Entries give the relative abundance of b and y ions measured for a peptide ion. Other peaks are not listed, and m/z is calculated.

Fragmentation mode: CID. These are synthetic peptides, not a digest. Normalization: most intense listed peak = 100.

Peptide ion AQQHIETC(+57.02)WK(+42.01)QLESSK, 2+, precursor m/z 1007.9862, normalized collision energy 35
	321.177/13 = y(3)
	328.162/2 = b(3)
	450.219/16 = y(4)
	465.220/21 = b(4)
	563.304/22 = y(5)
	578.305/43 = b(5)
	604.292/1 = y(9)^2
	654.816/2 = y(10)^2
	662.809/3 = b(10)^2
	691.362/27 = y(6)
	707.347/36 = b(6)
	719.338/2 = y(11)^2
	726.838/6 = b(11)^2
	775.880/1 = y(12)^2
	783.380/7 = b(12)^2
	808.395/18 = b(7)
	844.409/72 = y(13)^2
	847.901/2 = b(13)^2
	861.468/30 = y(7)
	891.417/10 = b(14)^2
	908.438/24 = y(14)^2
	934.933/4 = b(15)^2
	968.425/14 = b(8)
	972.468/6 = y(15)^2
	1047.547/25 = y(8)
	1154.505/15 = b(9)
	1207.578/27 = y(9)
	1308.625/63 = y(10)
	1324.610/36 = b(10)
	1437.668/100 = y(11)
	1452.669/20 = b(11)
	1550.752/43 = y(12)
	1565.753/18 = b(12)
	1687.811/13 = y(13)
	1694.796/20 = b(13)
	1781.828/2 = b(14)
	1815.869/1 = y(14)

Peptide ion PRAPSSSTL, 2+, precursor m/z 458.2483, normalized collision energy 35
	132.102/5 = y(1)
	233.150/42 = y(2)
	254.161/23 = b(2)
	255.145/3 = b(5)^2
	298.661/6 = b(6)^2
	320.182/8 = y(3)
	325.198/20 = b(3)
	342.177/8 = b(7)^2
	392.701/100 = b(8)^2
	407.214/2 = y(4)
	422.251/8 = b(4)
	509.283/18 = b(5)
	591.298/17 = y(6)
	596.315/38 = b(6)
	662.336/23 = y(7)
	683.347/70 = b(7)
	784.395/58 = b(8)

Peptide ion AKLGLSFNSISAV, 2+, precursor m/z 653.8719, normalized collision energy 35
	189.123/1 = y(2)
	200.139/4 = b(2)
	276.155/11 = y(3)
	313.223/3 = b(3)
	359.218/2 = b(7)^2
	370.245/3 = b(4)
	389.239/3 = y(4)
	459.756/2 = b(9)^2
	476.271/5 = y(5)
	483.329/23 = b(5)
	516.298/5 = b(10)^2
	559.814/16 = b(11)^2
	570.361/12 = b(6)
	590.314/9 = y(6)
	595.332/100 = b(12)^2
	618.353/9 = y(12)^2
	717.429/9 = b(7)
	737.383/6 = y(7)
	824.415/17 = y(8)
	831.472/11 = b(8)
	918.504/9 = b(9)
	937.499/4 = y(9)
	994.520/8 = y(10)
	1031.588/66 = b(10)
	1107.604/13 = y(11)
	1118.620/26 = b(11)
	1189.658/5 = b(12)

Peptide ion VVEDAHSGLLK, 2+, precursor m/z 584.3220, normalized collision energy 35
	199.144/13 = b(2)
	260.197/4 = y(2)
	328.187/4 = b(3)
	363.219/4 = y(7)^2
	373.281/1 = y(3)
	420.732/6 = y(8)^2
	430.302/8 = y(4)
	443.214/7 = b(4)
	485.254/53 = y(9)^2
	514.251/5 = b(5)
	517.334/26 = y(5)
	534.788/55 = y(10)^2
	651.310/13 = b(6)
	654.393/32 = y(6)
	725.430/26 = y(7)
	738.342/6 = b(7)
	795.363/2 = b(8)
	840.457/38 = y(8)
	908.447/12 = b(9)
	969.500/100 = y(9)
	1021.531/20 = b(10)
	1068.568/3 = y(10)

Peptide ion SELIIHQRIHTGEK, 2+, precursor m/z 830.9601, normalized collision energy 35
	330.166/20 = b(3)
	333.177/7 = y(3)
	434.225/21 = y(4)
	443.250/18 = b(4)
	484.767/1 = y(8)^2
	489.280/7 = b(8)^2
	545.822/56 = b(9)^2
	553.297/23 = y(9)^2
	556.334/8 = b(5)
	571.283/17 = y(5)
	609.839/11 = y(10)^2
	614.352/4 = b(10)^2
	664.875/13 = b(11)^2
	666.381/17 = y(11)^2
	684.367/21 = y(6)
	693.393/25 = b(6)
	722.923/38 = y(12)^2
	757.907/100 = b(13)^2
	787.444/6 = y(13)^2
	821.452/93 = b(7)
	840.469/14 = y(7)
	968.527/24 = y(8)
	977.553/21 = b(8)
	1090.637/34 = b(9)
	1105.586/44 = y(9)
	1218.670/23 = y(10)
	1227.696/34 = b(10)
	1328.743/4 = b(11)
	1331.754/3 = y(11)

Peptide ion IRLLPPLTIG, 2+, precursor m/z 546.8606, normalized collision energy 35
	189.123/3 = y(2)
	290.171/2 = y(3)
	383.277/5 = b(3)
	452.803/12 = b(8)^2
	490.319/4 = y(9)^2
	496.361/25 = b(4)
	500.308/100 = y(5)
	509.345/34 = b(9)^2
	593.413/2 = b(5)
	597.361/22 = y(6)
	803.550/8 = b(7)
	904.598/17 = b(8)

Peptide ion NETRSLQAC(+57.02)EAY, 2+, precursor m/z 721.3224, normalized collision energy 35
	244.093/2 = b(2)
	253.118/4 = y(2)
	382.161/4 = y(3)
	450.730/1 = b(8)^2
	501.242/8 = b(4)
	530.746/6 = b(9)^2
	542.192/20 = y(4)
	588.274/3 = b(5)
	595.267/33 = b(10)^2
	599.780/2 = y(10)^2
	613.229/32 = y(5)
	630.786/100 = b(11)^2
	664.301/3 = y(11)^2
	701.358/16 = b(6)
	741.287/7 = y(6)
	829.416/42 = b(7)
	854.371/2 = y(7)
	900.453/35 = b(8)
	941.403/4 = y(8)
	1060.484/17 = b(9)
	1097.504/2 = y(9)
	1189.527/12 = b(10)
	1198.552/5 = y(10)
	1260.564/3 = b(11)

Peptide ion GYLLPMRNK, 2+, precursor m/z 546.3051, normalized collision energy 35
	221.092/4 = b(2)
	323.179/2 = y(5)^2
	334.176/15 = b(3)
	379.721/3 = y(6)^2
	436.263/4 = y(7)^2
	447.260/4 = b(4)
	517.794/100 = y(8)^2
	645.350/30 = y(5)
	758.434/5 = y(6)

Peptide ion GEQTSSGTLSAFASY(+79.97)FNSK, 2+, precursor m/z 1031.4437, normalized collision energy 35
	348.188/2 = y(3)
	416.178/4 = b(4)
	495.256/13 = y(4)
	503.210/3 = b(5)
	557.734/3 = y(9)^2
	590.242/3 = b(6)
	601.250/1 = y(10)^2
	647.263/4 = b(7)
	657.792/10 = y(11)^2
	708.316/2 = y(12)^2
	736.826/1 = y(13)^2
	738.286/24 = y(5)
	748.311/6 = b(8)
	780.343/3 = y(14)^2
	823.859/3 = y(15)^2
	825.318/75 = y(6)
	861.395/12 = b(9)
	874.382/13 = y(16)^2
	896.355/62 = y(7)
	938.412/24 = y(17)^2
	948.427/9 = b(10)
	1002.933/9 = y(18)^2
	1019.464/11 = b(11)
	1043.423/53 = y(8)
	1114.460/43 = y(9)
	1166.532/21 = b(12)
	1201.493/100 = y(10)
	1237.570/17 = b(13)
	1314.577/29 = y(11)
	1324.602/9 = b(14)
	1415.624/14 = y(12)
	1472.646/24 = y(13)
	1559.678/22 = y(14)
	1567.631/6 = b(15)
	1646.710/12 = y(15)
	1714.700/2 = b(16)
	1747.757/7 = y(16)
	1828.743/5 = b(17)
	1915.775/4 = b(18)

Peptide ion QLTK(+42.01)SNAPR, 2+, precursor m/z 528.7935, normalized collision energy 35
	175.119/4 = y(1)
	242.150/10 = b(2)
	272.172/100 = y(2)
	272.646/8 = y(5)^2
	300.671/1 = b(5)^2
	343.209/37 = y(3)
	357.693/12 = b(6)^2
	408.222/46 = y(7)^2
	457.252/34 = y(4)
	513.303/5 = b(4)
	544.284/89 = y(5)
	600.335/1 = b(5)
	714.378/17 = b(6)
	785.415/7 = b(7)
	815.437/35 = y(7)
	928.521/4 = y(8)

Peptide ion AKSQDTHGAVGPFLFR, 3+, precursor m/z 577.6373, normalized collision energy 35
	200.139/5 = b(2)
	322.187/2 = y(2)
	340.200/4 = y(5)^2
	368.711/1 = y(6)^2
	384.685/3 = b(7)^2
	413.196/5 = b(8)^2
	415.230/1 = b(4)
	418.245/3 = y(7)^2
	435.271/4 = y(3)
	448.715/17 = b(9)^2
	482.274/3 = y(9)^2
	498.249/17 = b(10)^2
	526.760/18 = b(11)^2
	530.257/20 = b(5)
	550.804/8 = y(10)^2
	582.340/2 = y(4)
	601.327/41 = y(11)^2
	631.305/2 = b(6)
	658.841/4 = y(12)^2
	679.393/19 = y(5)
	705.362/2 = b(14)^2
	722.870/7 = y(13)^2
	736.414/38 = y(6)
	766.386/100 = y(14)^2
	768.363/5 = b(7)
	778.896/3 = b(15)^2
	825.385/1 = b(8)
	830.434/2 = y(15)^2
	835.482/14 = y(7)
	896.422/2 = b(9)
	906.520/4 = y(8)
	963.541/12 = y(9)
	995.490/2 = b(10)
	1052.512/2 = b(11)